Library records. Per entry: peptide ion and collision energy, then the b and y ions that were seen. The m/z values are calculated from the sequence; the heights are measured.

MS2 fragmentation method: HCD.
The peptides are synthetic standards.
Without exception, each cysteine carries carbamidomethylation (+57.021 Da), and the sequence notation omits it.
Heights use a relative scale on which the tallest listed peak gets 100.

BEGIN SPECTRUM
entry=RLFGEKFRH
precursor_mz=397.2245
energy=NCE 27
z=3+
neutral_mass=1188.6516
m/z, intensité, attribution
459.246, 100, y3
603.325, 72, b5
474.282, 57, b4
156.077, 42, y1
587.341, 30, y4
517.798, 29, b8(2+)
417.261, 22, b3
270.192, 21, b2
294.174, 18, y4(2+)
312.178, 15, y2
731.420, 10, b6
230.127, 9, y3(2+)
773.405, 5, y6
387.206, 4, y6(2+)
716.384, 4, y5
366.214, 3, b6(2+)
460.741, 3, y7(2+)
517.283, 3, y8(2+)
878.488, 3, b7
920.474, 3, y7
439.748, 2, b7(2+)
END SPECTRUM

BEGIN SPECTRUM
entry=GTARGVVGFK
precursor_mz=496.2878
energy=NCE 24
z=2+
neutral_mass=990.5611
m/z, intensité, attribution
845.463, 100, b9
147.113, 78, y1
698.394, 62, b8
351.203, 47, y3
641.373, 47, b7
294.181, 26, y2
542.305, 21, b6
450.271, 20, y4
606.361, 7, y6
349.701, 6, b8(2+)
386.215, 6, b4
423.235, 6, b9(2+)
159.076, 4, b2
417.253, 4, y8(2+)
833.499, 3, y8
467.777, 1, y9(2+)
END SPECTRUM

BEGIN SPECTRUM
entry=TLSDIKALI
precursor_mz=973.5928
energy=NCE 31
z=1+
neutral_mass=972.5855
m/z, intensité, attribution
729.414, 100, b7
417.198, 77, b4
444.318, 37, y4
842.498, 34, b8
215.139, 33, b2
530.282, 29, b5
302.171, 8, b3
658.377, 7, b6
END SPECTRUM

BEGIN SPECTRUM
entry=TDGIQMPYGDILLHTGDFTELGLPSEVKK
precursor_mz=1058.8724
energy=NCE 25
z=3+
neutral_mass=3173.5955
m/z, intensité, attribution
1265.165, 100, y23(2+)
1330.686, 28, y24(2+)
646.286, 21, b6
1394.715, 17, y25(2+)
274.103, 15, b3
387.187, 12, b4
515.246, 12, b5
687.404, 9, y6
1038.491, 7, b19(2+)
857.509, 5, y8
1049.083, 4, y19(2+)
1135.107, 4, y21(2+)
217.082, 3, b2
879.457, 3, y16(2+)
970.593, 3, y9
992.541, 3, y18(2+)
1216.639, 3, y22(2+)
1347.752, 3, y12
275.208, 1, y2
374.276, 1, y3
935.999, 1, y17(2+)
1099.636, 1, y10
1106.597, 1, y20(2+)
1200.683, 1, y11
END SPECTRUM

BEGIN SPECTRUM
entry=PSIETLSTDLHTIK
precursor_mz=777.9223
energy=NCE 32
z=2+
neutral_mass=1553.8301
m/z, intensité, attribution
185.092, 100, b2
914.494, 78, y8
1128.626, 59, y10
427.219, 56, b4
1257.668, 44, y11
298.176, 42, b3
1027.578, 35, y9
611.388, 33, y5
498.303, 32, y4
361.245, 25, y3
827.462, 23, y7
147.113, 22, y1
528.266, 22, b5
726.414, 13, y6
260.197, 12, y2
1370.753, 12, y12
1457.785, 12, y13
648.328, 9, b12(2+)
597.804, 8, b11(2+)
944.457, 8, b9
641.350, 7, b6
729.396, 6, y13(2+)
1194.600, 5, b11
685.880, 4, y12(2+)
564.817, 3, y10(2+)
457.751, 2, y8(2+)
704.870, 2, b13(2+)
728.383, 2, b7
1057.541, 2, b10
1295.648, 2, b12
END SPECTRUM

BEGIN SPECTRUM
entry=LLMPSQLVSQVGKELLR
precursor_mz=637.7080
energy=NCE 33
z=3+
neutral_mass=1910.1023
m/z, intensité, attribution
777.454, 100, y14(2+)
227.175, 66, b2
842.974, 36, y15(2+)
1029.605, 24, y9
728.928, 21, y13(2+)
715.446, 15, y6
1128.674, 12, y10
685.412, 9, y12(2+)
621.382, 8, y11(2+)
814.515, 8, y7
564.840, 6, y10(2+)
175.119, 5, y1
1241.758, 5, y11
401.287, 4, y3
515.306, 4, y9(2+)
530.330, 4, y4
942.573, 4, y8
358.216, 3, b3
899.516, 3, y16(2+)
288.203, 2, y2
658.425, 2, y5
1456.848, 1, y13
END SPECTRUM

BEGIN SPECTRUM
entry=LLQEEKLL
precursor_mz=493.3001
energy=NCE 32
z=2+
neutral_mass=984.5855
m/z, intensité, attribution
741.414, 100, b6
371.211, 82, b6(2+)
227.175, 78, b2
759.425, 72, y6
373.281, 58, y3
132.102, 52, y1
631.366, 49, y5
502.324, 43, y4
872.509, 38, y7
245.186, 27, y2
854.498, 23, b7
380.216, 16, y6(2+)
355.234, 15, b3
436.758, 11, y7(2+)
END SPECTRUM

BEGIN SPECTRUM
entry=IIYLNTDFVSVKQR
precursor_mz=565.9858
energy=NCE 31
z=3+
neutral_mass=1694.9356
m/z, intensité, attribution
735.391, 100, y12(2+)
597.317, 57, y10(2+)
653.859, 44, y11(2+)
227.175, 40, b2
617.373, 40, y5
863.510, 25, y7
716.441, 23, y6
1193.627, 22, y10
978.537, 21, y8
1079.584, 19, y9
431.272, 12, y3
791.933, 11, y13(2+)
390.239, 9, b3
432.259, 8, y7(2+)
303.178, 7, y2
175.119, 6, y1
489.772, 6, y8(2+)
530.341, 6, y4
1306.711, 3, y11
358.724, 1, y6(2+)
END SPECTRUM

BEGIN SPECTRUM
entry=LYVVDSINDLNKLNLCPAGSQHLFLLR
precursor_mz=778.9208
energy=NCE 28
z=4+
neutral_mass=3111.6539
m/z, intensité, attribution
277.155, 100, b2
619.854, 49, y11(2+)
913.153, 41, y24(3+)
1238.700, 39, y11
376.223, 32, b3
880.130, 29, y23(3+)
946.176, 29, y25(3+)
699.869, 22, y12(2+)
175.119, 15, y1
813.433, 15, y14(2+)
841.788, 15, y22(3+)
1070.611, 12, y9
548.355, 10, y4
775.083, 10, y20(3+)
535.809, 7, y9(2+)
798.498, 7, y6
991.044, 7, y17(2+)
1162.121, 7, y20(2+)
288.203, 5, y2
399.753, 5, y6(2+)
401.287, 5, y3
475.292, 5, b4
661.440, 5, y5
756.411, 5, y13(2+)
812.778, 5, y21(3+)
869.975, 5, y15(2+)
904.477, 5, b8
1000.531, 5, y26(3+)
1141.648, 5, y10
1319.692, 5, y23(2+)
1398.731, 5, y12
590.318, 2, b5
END SPECTRUM